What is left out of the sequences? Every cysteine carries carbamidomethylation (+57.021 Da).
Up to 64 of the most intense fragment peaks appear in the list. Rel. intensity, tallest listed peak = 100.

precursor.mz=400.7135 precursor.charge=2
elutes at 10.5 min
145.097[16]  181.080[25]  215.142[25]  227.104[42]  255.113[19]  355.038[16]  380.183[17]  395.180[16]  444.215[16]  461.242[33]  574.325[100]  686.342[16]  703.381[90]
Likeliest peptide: PELNTAR
Est. probability: 90%
Next best: none
Chemical formula: C33H57N11O12; Monoisotopic mass: 799.4188 Da; Explained intensity: 69%; Backbone bonds with an ion: 3 of 6; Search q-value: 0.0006; Measured neutral mass: 799.412 Da; Order not shown by the fragments: N4-R7
Assigned peaks: 574.325 y5; 703.381 y6; 227.104 b2; 461.242 y4; 444.215 y4-NH3; 686.342 y6-NH3

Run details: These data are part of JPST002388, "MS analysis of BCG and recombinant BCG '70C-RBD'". Proteins were digested with trypsin. Spectra were acquired on TripleTOF 5600.